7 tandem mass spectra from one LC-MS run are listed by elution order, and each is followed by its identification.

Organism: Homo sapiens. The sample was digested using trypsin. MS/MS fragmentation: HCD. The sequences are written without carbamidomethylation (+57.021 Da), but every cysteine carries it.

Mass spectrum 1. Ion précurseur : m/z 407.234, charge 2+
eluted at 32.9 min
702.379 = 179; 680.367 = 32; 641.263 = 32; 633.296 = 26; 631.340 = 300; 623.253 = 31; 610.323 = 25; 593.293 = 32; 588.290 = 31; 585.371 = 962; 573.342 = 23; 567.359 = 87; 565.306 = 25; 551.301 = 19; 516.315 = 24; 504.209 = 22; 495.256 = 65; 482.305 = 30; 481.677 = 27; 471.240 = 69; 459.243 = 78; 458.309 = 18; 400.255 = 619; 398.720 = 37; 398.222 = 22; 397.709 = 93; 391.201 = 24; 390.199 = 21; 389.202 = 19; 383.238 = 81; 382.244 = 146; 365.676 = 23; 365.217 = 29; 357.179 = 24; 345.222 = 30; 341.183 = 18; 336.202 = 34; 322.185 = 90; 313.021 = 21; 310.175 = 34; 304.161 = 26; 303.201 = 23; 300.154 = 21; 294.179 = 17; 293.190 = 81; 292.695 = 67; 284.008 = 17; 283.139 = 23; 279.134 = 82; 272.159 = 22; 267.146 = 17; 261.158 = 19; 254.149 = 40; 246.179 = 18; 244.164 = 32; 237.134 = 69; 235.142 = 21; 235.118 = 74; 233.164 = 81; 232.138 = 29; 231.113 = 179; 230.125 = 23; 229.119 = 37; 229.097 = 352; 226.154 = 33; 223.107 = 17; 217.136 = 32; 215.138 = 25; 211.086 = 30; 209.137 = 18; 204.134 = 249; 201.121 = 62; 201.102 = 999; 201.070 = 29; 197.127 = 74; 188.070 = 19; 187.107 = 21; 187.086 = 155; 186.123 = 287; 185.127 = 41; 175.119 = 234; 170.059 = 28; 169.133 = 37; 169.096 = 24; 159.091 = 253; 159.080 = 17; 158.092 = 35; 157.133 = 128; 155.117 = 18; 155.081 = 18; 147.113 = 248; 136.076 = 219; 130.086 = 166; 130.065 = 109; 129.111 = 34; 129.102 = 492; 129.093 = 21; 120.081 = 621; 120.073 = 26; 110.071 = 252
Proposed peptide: [Acetyl]-WGKPVGK
Conf.: very strong
Monoisotopic mass: 812.4545 Da
Bond coverage: 5 of 6
Protein: Pro-opiomelanocortin (POMC, P01189)
Precursor neutral mass: 812.453 Da
Assignments:
mz,ion
129.10,y1-H2O
130.09,y1-NH3
147.11,y1
159.09,Imm-W
169.13,int(PV-CO)
186.12,y2-H2O
187.11,y2-NH3
197.13,int(PV)
201.10,a1
204.13,y2
226.15,int(KP)
229.10,b1
254.15,int(PVG)
293.19,y6(2+)
303.20,y3
382.24,y4-H2O
398.72,prec-NH3(2+)
400.26,y4
585.37,y6

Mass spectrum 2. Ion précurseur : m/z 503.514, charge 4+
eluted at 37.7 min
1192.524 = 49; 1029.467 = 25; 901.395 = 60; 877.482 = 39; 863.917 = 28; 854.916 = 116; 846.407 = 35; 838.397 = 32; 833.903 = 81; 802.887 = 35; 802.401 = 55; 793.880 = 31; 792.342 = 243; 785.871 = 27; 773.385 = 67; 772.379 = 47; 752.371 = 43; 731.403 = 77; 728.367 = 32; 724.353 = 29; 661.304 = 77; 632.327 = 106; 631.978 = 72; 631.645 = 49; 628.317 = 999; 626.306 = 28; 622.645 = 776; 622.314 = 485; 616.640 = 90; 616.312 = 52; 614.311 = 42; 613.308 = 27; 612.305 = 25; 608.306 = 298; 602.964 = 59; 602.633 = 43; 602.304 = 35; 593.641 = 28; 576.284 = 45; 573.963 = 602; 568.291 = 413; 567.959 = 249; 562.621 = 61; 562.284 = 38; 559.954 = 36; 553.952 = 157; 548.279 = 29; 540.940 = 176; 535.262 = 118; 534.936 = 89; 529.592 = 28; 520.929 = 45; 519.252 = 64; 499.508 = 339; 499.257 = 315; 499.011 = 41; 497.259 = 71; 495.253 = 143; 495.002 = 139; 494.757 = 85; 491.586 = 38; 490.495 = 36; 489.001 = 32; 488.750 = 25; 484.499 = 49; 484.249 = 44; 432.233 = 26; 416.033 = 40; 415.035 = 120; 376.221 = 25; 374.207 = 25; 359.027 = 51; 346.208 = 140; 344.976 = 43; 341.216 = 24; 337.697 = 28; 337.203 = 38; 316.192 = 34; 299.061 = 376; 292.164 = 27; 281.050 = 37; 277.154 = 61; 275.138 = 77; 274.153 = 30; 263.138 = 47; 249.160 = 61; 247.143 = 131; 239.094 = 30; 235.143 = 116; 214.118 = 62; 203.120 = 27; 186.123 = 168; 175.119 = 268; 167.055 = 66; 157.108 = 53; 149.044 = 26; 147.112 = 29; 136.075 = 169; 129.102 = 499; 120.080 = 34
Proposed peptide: KYVMGHFRWDRFGRR
Conf.: strong
Monoisotopic mass: 2010.0271 Da
Bond coverage: 6 of 14
Protein: Pro-opiomelanocortin (POMC, P01189)
Precursor neutral mass: 2010.027 Da
Assignments:
mz,ion
120.08,Imm-F
136.08,Imm-Y
157.11,y1-H2O
175.12,y1
274.15,b2-H2O
275.14,b2-NH3
292.16,b2
337.70,y5-NH3(2+)
346.21,y5(2+)
374.21,b3-NH3
497.26,y11(3+)
499.01,prec-H2O(4+)
499.26,prec-NH3(4+)
499.51,prec-NH3(4+) 13C
540.94,y12(3+)
573.96,y13(3+)
614.31,int(RWDR)
628.32,y14(3+)

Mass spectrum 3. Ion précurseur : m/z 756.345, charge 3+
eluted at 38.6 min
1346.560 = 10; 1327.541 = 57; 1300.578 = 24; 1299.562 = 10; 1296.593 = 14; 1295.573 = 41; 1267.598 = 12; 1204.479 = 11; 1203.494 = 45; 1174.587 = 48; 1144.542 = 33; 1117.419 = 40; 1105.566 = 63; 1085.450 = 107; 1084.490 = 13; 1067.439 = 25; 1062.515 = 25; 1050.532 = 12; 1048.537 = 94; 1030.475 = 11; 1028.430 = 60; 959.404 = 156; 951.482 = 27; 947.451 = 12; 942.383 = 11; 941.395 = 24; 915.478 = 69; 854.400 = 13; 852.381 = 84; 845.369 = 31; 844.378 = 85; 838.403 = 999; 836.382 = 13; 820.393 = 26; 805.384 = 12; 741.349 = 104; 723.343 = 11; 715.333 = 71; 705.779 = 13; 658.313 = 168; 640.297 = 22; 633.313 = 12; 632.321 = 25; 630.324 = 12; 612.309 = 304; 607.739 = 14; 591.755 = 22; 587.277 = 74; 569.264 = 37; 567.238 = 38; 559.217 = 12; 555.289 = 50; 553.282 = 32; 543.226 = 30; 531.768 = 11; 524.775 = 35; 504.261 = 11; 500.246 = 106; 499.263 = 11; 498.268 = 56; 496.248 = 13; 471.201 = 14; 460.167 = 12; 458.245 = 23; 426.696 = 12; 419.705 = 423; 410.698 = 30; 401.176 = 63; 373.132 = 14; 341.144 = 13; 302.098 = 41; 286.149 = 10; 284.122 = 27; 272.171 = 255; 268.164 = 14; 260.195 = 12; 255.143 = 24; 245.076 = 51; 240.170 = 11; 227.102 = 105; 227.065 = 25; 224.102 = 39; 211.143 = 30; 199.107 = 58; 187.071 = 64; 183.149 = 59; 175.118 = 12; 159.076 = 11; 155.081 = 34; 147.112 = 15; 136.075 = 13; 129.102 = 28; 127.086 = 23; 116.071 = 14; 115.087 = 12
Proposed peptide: [Carbamyl]-REDVSAGEDCGPLPEGGPEPR
Conf.: strong
Monoisotopic mass: 2265.9920 Da
Bond coverage: 10 of 20
Protein: Pro-opiomelanocortin (POMC, P01189)
Precursor neutral mass: 2266.013 Da
Assignments:
mz,ion
127.09,int(GP-CO)
155.08,int(GP)
159.08,int(SA)
175.12,y1
183.15,int(PL-CO)
187.07,int(GE)
199.11,int(PE-CO)
211.14,int(PL)
227.07,int(ED-H2O)
227.10,int(PE)
245.08,int(ED)
255.14,y2-NH3
268.16,int(GPL)
272.17,y2
284.12,int(PEG)
302.10,int(GED)
341.14,int(PEGG)
373.13,int(AGED)
410.70,y8-H2O(2+)
419.71,y8(2+)
498.27,y4
524.78,y10(2+)
553.28,y11(2+)
555.29,y5
567.24,int(PEGGPE)
612.31,y6
723.34,y7-H2O
741.35,y7
820.39,y8-H2O
838.40,y8
951.48,y9
1048.54,y10
1105.57,y11

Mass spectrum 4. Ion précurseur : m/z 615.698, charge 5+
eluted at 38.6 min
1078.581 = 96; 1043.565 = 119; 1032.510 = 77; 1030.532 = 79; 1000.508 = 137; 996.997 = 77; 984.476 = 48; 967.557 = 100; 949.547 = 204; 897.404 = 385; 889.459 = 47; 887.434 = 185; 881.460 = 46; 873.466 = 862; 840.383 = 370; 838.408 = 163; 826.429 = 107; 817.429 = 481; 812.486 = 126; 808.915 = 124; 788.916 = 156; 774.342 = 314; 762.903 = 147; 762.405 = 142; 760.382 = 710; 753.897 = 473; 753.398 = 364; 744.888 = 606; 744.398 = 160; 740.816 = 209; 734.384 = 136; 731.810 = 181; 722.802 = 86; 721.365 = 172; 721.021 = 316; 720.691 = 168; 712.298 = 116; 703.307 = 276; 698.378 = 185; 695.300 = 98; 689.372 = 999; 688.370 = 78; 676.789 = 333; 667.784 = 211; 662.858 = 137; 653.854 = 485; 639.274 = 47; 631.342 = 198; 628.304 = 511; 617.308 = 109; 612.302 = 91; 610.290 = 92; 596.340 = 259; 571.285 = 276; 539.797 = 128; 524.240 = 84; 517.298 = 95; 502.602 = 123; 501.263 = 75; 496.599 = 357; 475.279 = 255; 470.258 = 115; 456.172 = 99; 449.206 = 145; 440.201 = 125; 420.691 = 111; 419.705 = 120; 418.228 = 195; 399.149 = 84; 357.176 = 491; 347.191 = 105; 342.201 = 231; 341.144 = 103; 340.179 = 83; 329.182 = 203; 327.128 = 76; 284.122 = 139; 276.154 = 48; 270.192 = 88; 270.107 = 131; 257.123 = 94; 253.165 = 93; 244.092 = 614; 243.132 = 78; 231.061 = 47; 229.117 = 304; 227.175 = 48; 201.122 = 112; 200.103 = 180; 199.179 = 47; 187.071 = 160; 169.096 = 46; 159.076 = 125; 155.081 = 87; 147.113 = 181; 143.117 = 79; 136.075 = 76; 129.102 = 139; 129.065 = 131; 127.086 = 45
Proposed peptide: LREGDGPDGPADDGAGAQADLEHSLLVAAEK
Conf.: very strong
Monoisotopic mass: 3073.4588 Da
Bond coverage: 17 of 30
Protein: Pro-opiomelanocortin (POMC, P01189)
Precursor neutral mass: 3073.454 Da
Assignments:
mz,ion
127.09,b2-NH3(2+)
129.07,int(GA)
129.10,y1-H2O
147.11,y1
155.08,int(GP)
159.08,int(EG-CO)
169.10,int(PA)
187.07,int(EG)
199.18,int(LL-CO)
200.10,int(AQ)
201.12,int(SL)
227.18,int(LL)
229.12,int(DL)
231.06,int(DD)
243.13,int(LE)
244.09,int(DGA)
253.17,b2-NH3
257.12,int(GAQ)
270.11,int(DGP)
270.19,b2
276.15,y2
284.12,int(PAD)
327.13,int(GDGP)
329.18,y3-H2O
341.14,int(DGPA)
347.19,y3
399.15,int(PADD)
418.23,y4
420.69,b8(2+)
440.20,b9-H2O(2+)
449.21,b9(2+)
456.17,int(PADDG)
475.28,y9-H2O(2+)
517.30,y5
524.24,b11-H2O(2+)
539.80,y10-H2O(2+)
571.29,b5
596.34,y11-H2O(2+)
610.29,b6-H2O
628.30,b6
639.27,b13-H2O(2+)
653.85,y12-H2O(2+)
662.86,y12(2+)
667.78,b14-H2O(2+)
676.79,b14(2+)
689.37,y13-H2O(2+)
698.38,y13(2+)
703.31,b15-H2O(2+)
731.81,b16-H2O(2+)
740.82,b16(2+)
753.40,y14-H2O(2+)
753.90,y14-NH3(2+)
762.41,y14(2+)
762.90,y14(2+) 13C
788.92,y15-H2O(2+)
812.49,y8-H2O
817.43,y16-H2O(2+)
826.43,y16(2+)
840.38,b8
881.46,y18-H2O(2+)
897.40,b9
949.55,y9-H2O
967.56,y9
1078.58,y10-H2O

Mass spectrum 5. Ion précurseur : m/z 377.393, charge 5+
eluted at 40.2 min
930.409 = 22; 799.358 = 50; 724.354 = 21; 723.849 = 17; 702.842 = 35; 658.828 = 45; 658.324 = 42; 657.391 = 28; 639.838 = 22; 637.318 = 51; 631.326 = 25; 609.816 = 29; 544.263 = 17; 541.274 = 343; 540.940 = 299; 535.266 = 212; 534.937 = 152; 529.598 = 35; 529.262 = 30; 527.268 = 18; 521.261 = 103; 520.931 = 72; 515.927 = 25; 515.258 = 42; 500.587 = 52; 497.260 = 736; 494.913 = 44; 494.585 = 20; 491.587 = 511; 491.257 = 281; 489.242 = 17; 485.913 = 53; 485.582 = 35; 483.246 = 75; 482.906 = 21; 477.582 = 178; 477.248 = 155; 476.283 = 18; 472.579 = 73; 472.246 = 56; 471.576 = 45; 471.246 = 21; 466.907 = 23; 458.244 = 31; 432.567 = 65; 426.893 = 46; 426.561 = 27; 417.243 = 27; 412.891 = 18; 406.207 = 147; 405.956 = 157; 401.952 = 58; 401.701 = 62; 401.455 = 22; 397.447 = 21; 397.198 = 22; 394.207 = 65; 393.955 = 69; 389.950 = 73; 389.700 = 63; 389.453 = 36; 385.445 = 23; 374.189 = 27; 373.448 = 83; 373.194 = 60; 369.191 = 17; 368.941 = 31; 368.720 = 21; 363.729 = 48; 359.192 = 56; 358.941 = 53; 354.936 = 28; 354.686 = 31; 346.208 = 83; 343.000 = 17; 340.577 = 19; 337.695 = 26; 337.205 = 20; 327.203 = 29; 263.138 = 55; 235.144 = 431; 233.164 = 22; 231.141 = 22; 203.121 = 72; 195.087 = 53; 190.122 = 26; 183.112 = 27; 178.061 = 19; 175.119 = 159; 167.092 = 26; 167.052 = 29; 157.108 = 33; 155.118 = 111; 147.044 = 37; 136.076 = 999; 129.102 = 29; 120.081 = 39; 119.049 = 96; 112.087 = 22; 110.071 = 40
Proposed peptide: YVMGHFRWDRFGRR
Conf.: strong
Monoisotopic mass: 1881.9322 Da
Bond coverage: 5 of 13
Protein: Pro-opiomelanocortin (POMC, P01189)
Precursor neutral mass: 1881.929 Da
Assignments:
mz,ion
110.07,Imm-H
112.09,Imm-R-NH3
120.08,Imm-F
136.08,Imm-Y
157.11,y1-H2O
175.12,y1
231.14,y5(3+)
235.14,a2
263.14,b2
337.70,y5-NH3(2+)
346.21,y5(2+)
432.57,y9(3+)
497.26,y11(3+)
540.94,y12(3+)
541.27,y12(3+) 13C
639.84,y9-NH3(2+)

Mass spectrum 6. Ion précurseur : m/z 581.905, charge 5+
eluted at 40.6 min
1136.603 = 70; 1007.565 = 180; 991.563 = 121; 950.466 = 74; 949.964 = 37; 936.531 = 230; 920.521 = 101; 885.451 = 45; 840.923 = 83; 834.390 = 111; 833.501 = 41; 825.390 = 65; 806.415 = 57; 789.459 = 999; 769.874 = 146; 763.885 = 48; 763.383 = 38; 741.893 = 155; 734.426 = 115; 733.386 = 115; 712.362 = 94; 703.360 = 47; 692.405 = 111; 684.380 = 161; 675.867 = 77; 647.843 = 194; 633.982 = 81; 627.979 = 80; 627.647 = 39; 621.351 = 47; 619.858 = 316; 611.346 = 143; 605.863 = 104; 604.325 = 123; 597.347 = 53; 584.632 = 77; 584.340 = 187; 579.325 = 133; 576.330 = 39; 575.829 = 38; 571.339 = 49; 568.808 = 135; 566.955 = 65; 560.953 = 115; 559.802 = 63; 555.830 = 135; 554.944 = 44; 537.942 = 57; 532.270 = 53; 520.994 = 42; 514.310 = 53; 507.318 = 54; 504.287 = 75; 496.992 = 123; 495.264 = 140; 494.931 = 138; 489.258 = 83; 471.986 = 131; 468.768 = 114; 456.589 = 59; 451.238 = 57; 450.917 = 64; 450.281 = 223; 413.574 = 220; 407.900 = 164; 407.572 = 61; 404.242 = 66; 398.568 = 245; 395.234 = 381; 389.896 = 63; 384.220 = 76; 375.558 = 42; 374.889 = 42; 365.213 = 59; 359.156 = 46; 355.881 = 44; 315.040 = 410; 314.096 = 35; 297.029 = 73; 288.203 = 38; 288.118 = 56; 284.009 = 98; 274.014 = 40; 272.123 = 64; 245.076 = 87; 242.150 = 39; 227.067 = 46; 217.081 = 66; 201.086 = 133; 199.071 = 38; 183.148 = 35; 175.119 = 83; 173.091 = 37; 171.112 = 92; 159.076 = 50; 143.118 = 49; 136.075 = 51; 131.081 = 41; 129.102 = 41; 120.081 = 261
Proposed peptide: RRPVKVYPNGAEDESAEAFPLEFKR
Conf.: very strong
Monoisotopic mass: 2904.4882 Da
Bond coverage: 15 of 24
Protein: Pro-opiomelanocortin (POMC, P01189)
Precursor neutral mass: 2904.489 Da
Assignments:
mz,ion
120.08,Imm-F
131.08,int(SA-CO)
136.08,Imm-Y
159.08,int(SA)
173.09,int(AE-CO)
175.12,y1
199.07,int(ES-H2O)
201.09,int(AE)
217.08,int(ES)
227.07,int(ED-H2O)
245.08,int(ED)
272.12,int(AEA)
288.12,int(ESA)
359.16,int(SAEA)
389.90,b10(3+)
395.23,y6(2+)
413.57,b11(3+)
450.28,y3
456.59,b12(3+)
468.77,y7(2+)
494.93,b13(3+)
495.26,b13(3+) 13C
504.29,y8(2+)
537.94,b14(3+)
555.83,b9(2+)
559.80,y9-H2O(2+)
566.96,b15(3+)
568.81,y9(2+)
575.83,b10-NH3(2+)
576.33,b10-NH3(2+) 13C
579.33,y4
584.34,b10(2+)
604.33,y10(2+)
611.35,b11-NH3(2+)
619.86,b11(2+)
647.84,y11(2+)
675.87,b12-NH3(2+)
684.38,b12(2+)
692.41,y5
703.36,y12-H2O(2+)
712.36,y12(2+)
733.39,b13-NH3(2+)
741.89,b13(2+)
769.87,y13(2+)
789.46,y6
806.42,b14(2+)
825.39,y14-H2O(2+)
834.39,y14(2+)
840.92,b15-H2O(2+)
885.45,b16(2+)
936.53,y7
949.96,b17(2+)
950.47,b17(2+) 13C
1007.57,y8
1136.60,y9

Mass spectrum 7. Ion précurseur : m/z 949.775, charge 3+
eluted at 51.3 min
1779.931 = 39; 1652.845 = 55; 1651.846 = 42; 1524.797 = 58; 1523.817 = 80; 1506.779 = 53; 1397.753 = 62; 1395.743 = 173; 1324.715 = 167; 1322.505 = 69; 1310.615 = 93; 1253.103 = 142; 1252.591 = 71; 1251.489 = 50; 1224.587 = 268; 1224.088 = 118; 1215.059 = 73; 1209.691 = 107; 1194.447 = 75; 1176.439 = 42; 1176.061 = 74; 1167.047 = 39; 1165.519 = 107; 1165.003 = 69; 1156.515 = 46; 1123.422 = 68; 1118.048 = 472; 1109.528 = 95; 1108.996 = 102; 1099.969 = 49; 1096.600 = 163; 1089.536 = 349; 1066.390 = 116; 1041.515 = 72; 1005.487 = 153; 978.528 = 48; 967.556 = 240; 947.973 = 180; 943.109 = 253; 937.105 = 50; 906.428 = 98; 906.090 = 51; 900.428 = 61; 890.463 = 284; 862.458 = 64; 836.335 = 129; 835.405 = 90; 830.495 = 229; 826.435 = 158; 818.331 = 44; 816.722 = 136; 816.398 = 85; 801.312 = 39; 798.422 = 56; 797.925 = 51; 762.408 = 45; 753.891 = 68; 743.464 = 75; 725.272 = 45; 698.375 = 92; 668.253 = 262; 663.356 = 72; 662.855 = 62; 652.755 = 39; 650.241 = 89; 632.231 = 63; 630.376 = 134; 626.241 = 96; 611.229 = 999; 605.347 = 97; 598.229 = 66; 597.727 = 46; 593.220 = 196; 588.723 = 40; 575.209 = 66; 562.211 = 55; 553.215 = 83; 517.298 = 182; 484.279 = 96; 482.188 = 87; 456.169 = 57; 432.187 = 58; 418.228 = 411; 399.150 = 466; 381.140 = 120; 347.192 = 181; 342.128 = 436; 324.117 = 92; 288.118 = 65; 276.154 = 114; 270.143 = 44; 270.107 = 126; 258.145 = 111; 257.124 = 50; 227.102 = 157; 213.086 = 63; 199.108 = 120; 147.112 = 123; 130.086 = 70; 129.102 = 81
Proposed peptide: [Acetyl]-EGDGPDGPADDGAGAQADLEHSLLVAAEK
Conf.: strong
Monoisotopic mass: 2846.2842 Da
Bond coverage: 23 of 28
Protein: Pro-opiomelanocortin (POMC, P01189)
Precursor neutral mass: 2846.303 Da
Assignments:
mz,ion
129.10,y1-H2O
130.09,y1-NH3
147.11,y1
213.09,int(PD)
257.12,int(GAQ)
258.15,y2-H2O
270.11,int(DGP)
276.15,y2
347.19,y3
399.15,int(PADD)
418.23,y4
456.17,int(PADDG)
484.28,y9(2+)
517.30,y5
605.35,y11(2+)
630.38,y6
662.86,y12(2+)
663.36,y12(2+) 13C
698.38,y13(2+)
743.46,y7
753.89,y14-NH3(2+)
762.41,y14(2+)
797.93,y15(2+)
798.42,y15(2+) 13C
826.44,y16(2+)
830.50,y8
835.41,y26(3+)
890.46,y18(2+)
947.97,y19(2+)
967.56,y9
1005.49,y20(2+)
1089.54,y22(2+)
1096.60,y10
1109.53,y23-NH3(2+)
1118.05,y23(2+)
1167.05,y24-NH3(2+)
1209.69,y11
1224.09,y25(2+)
1224.59,y25(2+) 13C
1252.59,y26(2+)
1253.10,y26(2+) 13C
1324.72,y12
1395.74,y13
1506.78,y14-NH3
1523.82,y14
1651.85,y16
1652.85,y16 13C
1779.93,y18